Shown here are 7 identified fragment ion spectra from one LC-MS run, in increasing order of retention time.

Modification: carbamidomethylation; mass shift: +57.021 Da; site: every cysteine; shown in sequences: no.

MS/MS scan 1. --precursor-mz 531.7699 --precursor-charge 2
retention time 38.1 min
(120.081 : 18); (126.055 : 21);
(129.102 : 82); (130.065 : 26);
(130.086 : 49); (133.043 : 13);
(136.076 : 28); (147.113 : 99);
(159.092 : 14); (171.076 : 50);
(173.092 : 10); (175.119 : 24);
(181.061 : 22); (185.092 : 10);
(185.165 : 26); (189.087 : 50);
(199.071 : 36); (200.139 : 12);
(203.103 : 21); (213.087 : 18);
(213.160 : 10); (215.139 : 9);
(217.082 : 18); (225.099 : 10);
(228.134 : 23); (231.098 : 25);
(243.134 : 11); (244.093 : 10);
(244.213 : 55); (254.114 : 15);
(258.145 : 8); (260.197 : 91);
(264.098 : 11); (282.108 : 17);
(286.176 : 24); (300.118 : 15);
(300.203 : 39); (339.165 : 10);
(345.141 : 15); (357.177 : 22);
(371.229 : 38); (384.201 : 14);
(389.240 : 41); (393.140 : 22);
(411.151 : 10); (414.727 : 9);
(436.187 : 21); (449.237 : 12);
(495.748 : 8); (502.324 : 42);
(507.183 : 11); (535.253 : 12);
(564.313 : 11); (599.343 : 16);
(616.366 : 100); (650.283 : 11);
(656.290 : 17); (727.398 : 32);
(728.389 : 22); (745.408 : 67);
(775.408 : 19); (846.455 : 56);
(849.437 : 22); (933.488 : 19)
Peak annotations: 129.10 y(1)-H2O, 130.09 y(1)-NH3, 147.11 y(1), 189.09 a(2), 199.07 b(2)-H2O, 200.14 internal NL-CO, 203.10 internal TE-CO, 213.09 internal TE-H2O, 215.14 internal LE-CO, 217.08 b(2), 228.13 internal NL, 231.10 internal TE, 243.13 internal LE, 244.09 internal EN, 260.20 y(2), 300.12 b(3)-H2O, 339.17 internal ENL-H2O, 345.14 internal TEN, 357.18 internal ENL, 371.23 y(3)-H2O, 389.24 y(3), 414.73 y(7)-H2O^2, 502.32 y(4), 599.34 y(5)-NH3, 616.37 y(5), 656.29 b(6)-H2O, 727.40 y(6)-H2O, 728.39 y(6)-NH3, 745.41 y(6), 846.46 y(7), 933.49 y(8)
Peptide call: ESTENLELK
Probability: 0.99
Monoisotopic mass: 1061.5241 Da

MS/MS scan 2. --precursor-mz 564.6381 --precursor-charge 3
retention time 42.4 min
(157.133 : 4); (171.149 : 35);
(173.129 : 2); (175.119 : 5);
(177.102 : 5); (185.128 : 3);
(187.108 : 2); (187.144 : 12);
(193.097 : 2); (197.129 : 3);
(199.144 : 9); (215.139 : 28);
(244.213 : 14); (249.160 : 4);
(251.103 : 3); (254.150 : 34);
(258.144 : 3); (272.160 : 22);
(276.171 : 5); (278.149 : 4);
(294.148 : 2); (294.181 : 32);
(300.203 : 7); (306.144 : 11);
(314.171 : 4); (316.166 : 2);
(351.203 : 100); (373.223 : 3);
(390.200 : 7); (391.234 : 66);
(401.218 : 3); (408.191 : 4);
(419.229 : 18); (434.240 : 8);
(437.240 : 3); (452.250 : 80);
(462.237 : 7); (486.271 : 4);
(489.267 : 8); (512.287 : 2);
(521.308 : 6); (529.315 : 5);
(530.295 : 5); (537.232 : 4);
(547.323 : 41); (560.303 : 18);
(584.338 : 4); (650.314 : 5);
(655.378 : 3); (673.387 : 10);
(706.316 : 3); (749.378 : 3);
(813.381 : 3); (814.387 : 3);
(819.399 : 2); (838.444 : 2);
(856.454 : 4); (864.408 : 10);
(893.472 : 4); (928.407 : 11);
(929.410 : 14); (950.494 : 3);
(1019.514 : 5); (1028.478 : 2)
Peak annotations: 258.14 y(2)-H2O, 390.20 y(3), 489.27 y(4), 560.30 y(5), 584.34 b(6), 655.38 b(7), 673.39 y(6), 838.44 b(10)-H2O, 856.45 b(10), 893.47 y(8), 950.49 y(9), 1019.51 b(11)
Peptide call: KVTTPGASGGYLAVNEK
Probability: 0.90
Monoisotopic mass: 1690.8890 Da
Likely interfering peptide: VVDYLENM[+15.9949]K [z=2] - 199.14 b(2), 294.15 y(2), 314.17 b(3), 408.19 y(3), 537.23 y(4), 650.31 y(5), 813.38 y(6), 928.41 y(7)

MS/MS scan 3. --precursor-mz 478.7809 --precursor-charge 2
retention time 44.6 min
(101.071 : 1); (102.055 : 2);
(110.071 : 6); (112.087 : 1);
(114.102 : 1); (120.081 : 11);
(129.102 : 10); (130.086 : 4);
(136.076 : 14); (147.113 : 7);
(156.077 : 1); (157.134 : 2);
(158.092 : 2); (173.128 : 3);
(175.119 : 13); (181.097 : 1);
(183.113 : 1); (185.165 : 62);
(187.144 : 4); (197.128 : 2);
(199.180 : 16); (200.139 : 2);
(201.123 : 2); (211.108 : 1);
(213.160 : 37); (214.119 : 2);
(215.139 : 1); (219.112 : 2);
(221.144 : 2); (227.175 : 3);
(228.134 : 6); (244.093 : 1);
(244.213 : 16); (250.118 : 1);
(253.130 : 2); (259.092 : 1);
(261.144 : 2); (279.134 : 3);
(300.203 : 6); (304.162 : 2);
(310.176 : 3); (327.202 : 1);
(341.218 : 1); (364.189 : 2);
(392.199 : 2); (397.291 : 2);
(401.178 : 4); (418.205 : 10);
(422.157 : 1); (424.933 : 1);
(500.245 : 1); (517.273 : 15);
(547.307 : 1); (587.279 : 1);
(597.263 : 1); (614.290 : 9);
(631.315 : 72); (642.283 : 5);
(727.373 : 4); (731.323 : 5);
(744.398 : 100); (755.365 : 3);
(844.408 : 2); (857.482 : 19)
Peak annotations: 102.06 imm. E, 112.09 imm. R-NH3, 158.09 y(1)-NH3, 175.12 y(1), 185.17 a(2), 199.18 internal LI-CO, 200.14 internal IN-CO, 213.16 b(2), 214.12 internal NV, 227.18 internal LI, 228.13 internal IN, 244.09 internal NE, 304.16 y(2), 327.20 internal INV, 341.22 internal LIN, 364.19 y(6)-NH3^2, 401.18 y(3)-NH3, 418.21 y(3), 500.25 y(4)-NH3, 517.27 y(4), 614.29 y(5)-NH3, 631.32 y(5), 727.37 y(6)-NH3, 744.40 y(6), 857.48 y(7)
Peptide call: VLINVNER
Probability: 0.99
Monoisotopic mass: 955.5451 Da

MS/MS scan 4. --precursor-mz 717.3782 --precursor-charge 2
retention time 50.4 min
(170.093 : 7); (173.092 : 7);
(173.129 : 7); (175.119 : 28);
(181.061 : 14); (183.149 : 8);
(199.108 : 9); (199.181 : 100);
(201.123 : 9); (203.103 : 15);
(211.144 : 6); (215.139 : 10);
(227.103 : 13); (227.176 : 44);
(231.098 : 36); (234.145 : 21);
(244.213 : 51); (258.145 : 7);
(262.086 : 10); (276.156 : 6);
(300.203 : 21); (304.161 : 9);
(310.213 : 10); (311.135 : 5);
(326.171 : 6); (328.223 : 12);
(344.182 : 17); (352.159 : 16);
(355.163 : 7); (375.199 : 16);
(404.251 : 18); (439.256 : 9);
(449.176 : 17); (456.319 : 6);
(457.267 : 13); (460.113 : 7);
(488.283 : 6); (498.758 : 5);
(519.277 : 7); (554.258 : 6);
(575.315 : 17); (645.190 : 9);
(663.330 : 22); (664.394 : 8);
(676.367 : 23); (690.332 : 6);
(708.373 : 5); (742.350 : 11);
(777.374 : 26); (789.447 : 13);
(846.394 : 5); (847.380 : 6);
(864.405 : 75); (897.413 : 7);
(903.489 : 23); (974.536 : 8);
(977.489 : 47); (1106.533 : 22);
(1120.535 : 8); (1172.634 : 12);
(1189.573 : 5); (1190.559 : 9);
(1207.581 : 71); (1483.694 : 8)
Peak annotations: 173.13 internal LS-CO, 199.18 a(2), 201.12 internal LS, 203.10 internal TE-CO, 215.14 internal IT, 227.18 b(2), 231.10 internal TE, 234.15 y(2), 258.15 internal GIS, 310.21 b(3)-H2O, 326.17 internal ITE-H2O, 328.22 b(3), 344.18 internal ITE, 404.25 y(4), 439.26 b(4)-H2O, 457.27 b(4), 519.28 y(5), 663.33 y(7), 708.37 precursor-H2O^2, 777.37 y(8), 846.39 y(9)-H2O, 847.38 y(9)-NH3, 864.41 y(9), 977.49 y(10), 1106.53 y(11), 1189.57 y(12)-H2O, 1190.56 y(12)-NH3, 1207.58 y(12)
Peptide call: LITELSNGSDGISK
Probability: 0.99
Monoisotopic mass: 1432.7409 Da

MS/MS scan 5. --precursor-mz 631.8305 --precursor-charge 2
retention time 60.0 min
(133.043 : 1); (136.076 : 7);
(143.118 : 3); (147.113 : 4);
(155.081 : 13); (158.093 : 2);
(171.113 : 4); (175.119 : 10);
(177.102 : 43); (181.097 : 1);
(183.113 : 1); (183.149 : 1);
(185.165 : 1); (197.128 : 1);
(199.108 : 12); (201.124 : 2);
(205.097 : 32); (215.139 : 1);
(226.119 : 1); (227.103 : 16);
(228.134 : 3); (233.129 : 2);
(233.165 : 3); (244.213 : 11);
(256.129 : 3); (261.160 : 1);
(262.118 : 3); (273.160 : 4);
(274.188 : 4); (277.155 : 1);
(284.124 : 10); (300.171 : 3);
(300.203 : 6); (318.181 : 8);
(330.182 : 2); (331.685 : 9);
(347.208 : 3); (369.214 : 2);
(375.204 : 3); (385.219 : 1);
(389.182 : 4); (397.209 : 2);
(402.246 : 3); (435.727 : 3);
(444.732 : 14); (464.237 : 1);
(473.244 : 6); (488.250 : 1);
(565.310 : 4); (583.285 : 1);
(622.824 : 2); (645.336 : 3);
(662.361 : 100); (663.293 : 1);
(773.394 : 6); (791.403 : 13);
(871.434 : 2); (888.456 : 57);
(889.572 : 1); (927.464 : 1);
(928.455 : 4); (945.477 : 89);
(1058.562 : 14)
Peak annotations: 136.08 imm. Y, 143.12 internal LG-CO, 155.08 internal GP, 158.09 y(1)-NH3, 171.11 internal LG, 175.12 y(1), 177.10 a(2), 199.11 internal PE-CO, 205.10 b(2), 227.10 internal PE, 228.13 internal QV, 233.17 internal FL-CO, 261.16 internal FL, 274.19 y(2), 284.12 internal GPE, 300.17 b(3)-H2O, 318.18 b(3), 331.69 y(5)^2, 347.21 a(4), 375.20 b(4), 385.22 y(3)-NH3, 389.18 internal PYQ, 397.21 internal LGPE, 402.25 y(3), 435.73 y(7)-H2O^2, 444.73 y(7)^2, 464.24 y(8)-H2O^2, 473.24 y(8)^2, 488.25 internal PYQV, 565.31 y(4), 583.29 b(6)-H2O, 622.82 precursor-H2O^2, 645.34 y(5)-NH3, 662.36 y(5), 773.39 y(6)-H2O, 791.40 y(6), 871.43 y(7)-NH3, 888.46 y(7), 927.46 y(8)-H2O, 928.46 y(8)-NH3, 945.48 y(8), 1058.56 y(9)
Peptide call: GFLGPEPYQVR
Probability: 0.99
Monoisotopic mass: 1261.6455 Da

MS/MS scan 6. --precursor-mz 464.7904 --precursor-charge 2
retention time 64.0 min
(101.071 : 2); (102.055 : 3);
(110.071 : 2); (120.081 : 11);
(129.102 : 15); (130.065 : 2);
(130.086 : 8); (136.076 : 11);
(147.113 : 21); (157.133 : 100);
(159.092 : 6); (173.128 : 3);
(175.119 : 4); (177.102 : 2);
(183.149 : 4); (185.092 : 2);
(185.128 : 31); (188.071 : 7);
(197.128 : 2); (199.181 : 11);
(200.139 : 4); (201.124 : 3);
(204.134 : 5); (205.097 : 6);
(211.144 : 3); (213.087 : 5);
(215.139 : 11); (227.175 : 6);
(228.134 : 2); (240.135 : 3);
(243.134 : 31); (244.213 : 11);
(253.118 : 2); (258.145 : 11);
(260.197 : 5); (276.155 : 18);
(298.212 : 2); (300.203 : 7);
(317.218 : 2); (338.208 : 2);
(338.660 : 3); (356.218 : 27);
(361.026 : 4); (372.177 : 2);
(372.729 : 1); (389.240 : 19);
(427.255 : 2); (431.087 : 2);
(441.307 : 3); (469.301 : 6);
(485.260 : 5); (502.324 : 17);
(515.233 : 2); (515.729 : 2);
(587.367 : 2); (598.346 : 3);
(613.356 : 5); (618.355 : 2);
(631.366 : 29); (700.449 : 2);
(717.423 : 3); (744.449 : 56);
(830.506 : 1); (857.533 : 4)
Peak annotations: 102.06 imm. E, 129.10 y(1)-H2O, 130.09 y(1)-NH3, 147.11 y(1), 157.13 a(2), 185.13 b(2), 199.18 internal LL-CO, 215.14 internal LE-CO, 227.18 internal LL, 243.13 internal LE, 258.15 y(2)-H2O, 276.16 y(2), 298.21 b(3), 338.21 internal LLE-H2O, 356.22 internal LLE, 372.73 y(6)^2, 389.24 y(3), 427.26 b(4), 469.30 internal LLEI, 485.26 internal EIIE, 502.32 y(4), 613.36 y(5)-H2O, 631.37 y(5), 744.45 y(6), 857.53 y(7)
Peptide call: ALLEIIEK
Probability: 0.99
Monoisotopic mass: 927.5641 Da

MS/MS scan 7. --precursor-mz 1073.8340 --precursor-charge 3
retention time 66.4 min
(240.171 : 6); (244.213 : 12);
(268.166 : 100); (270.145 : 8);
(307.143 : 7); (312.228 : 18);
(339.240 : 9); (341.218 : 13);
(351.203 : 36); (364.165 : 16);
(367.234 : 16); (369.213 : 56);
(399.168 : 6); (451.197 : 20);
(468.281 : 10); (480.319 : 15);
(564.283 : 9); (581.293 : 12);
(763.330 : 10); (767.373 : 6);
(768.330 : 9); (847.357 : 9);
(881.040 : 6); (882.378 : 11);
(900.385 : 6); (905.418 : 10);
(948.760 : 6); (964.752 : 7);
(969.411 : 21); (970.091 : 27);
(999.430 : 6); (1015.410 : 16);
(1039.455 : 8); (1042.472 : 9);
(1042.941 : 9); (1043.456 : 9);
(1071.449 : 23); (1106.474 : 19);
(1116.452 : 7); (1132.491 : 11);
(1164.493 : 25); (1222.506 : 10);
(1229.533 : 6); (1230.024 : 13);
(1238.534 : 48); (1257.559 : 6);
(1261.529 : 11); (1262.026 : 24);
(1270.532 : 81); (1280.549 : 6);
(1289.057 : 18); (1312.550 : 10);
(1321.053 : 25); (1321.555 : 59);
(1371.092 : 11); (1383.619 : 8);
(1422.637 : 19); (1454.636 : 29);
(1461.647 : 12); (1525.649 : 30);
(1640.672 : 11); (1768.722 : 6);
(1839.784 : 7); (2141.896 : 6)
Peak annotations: 268.17 internal VPA, 307.14 y(2), 312.23 b(3), 364.17 y(3), 367.23 internal VPAV, 369.21 internal PAVT, 399.17 internal PDW, 451.20 y(4), 480.32 b(5), 564.28 y(5), 581.29 internal PAVTPD, 763.33 y(14)^2, 768.33 y(7), 882.38 y(8), 905.42 y(9)-CH4SO, 969.41 y(9), 970.09 y(28)^3, 999.43 y(19)^2, 1039.46 y(21)-CH4SO^2, 1042.47 y(10)-CH4SO, 1042.94 y(20)^2, 1071.45 y(21)^2, 1106.47 y(10), 1132.49 y(22)-CH4SO^2, 1164.49 y(22)^2, 1238.53 y(24)-CH4SO^2, 1257.56 y(12)-CH4SO, 1261.53 y(24)-H2O^2, 1262.03 y(24)-NH3^2, 1270.53 y(24)^2, 1289.06 y(25)-CH4SO^2, 1312.55 y(25)-NH3^2, 1321.05 y(25)^2, 1321.56 y(12), 1422.64 y(28)-CH4SO^2, 1454.64 y(28)^2, 1461.65 y(14)-CH4SO, 1525.65 y(14), 1640.67 y(15), 1768.72 y(16), 1839.78 y(17), 2141.90 y(21)
Peptide call: VIVPAVTPDWGSSAAQDGFSQHSNGM[+15.9949]LSGCK
Probability: 0.99
Monoisotopic mass: 3218.4761 Da

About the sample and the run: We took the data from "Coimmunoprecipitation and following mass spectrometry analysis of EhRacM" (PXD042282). This sample is of Entamoeba histolytica HM-1:IMSS origin. Experimental condition: strain: HM-1:IMSS; material: trophozoites; genotype: empty vector (pEhEx-HA mock); treatment: DSP crosslinking; medium: BIS medium; extract: anti-HA co-immunoprecipitation eluate. Digested with trypsin. Instrument = Orbitrap Fusion Lumos.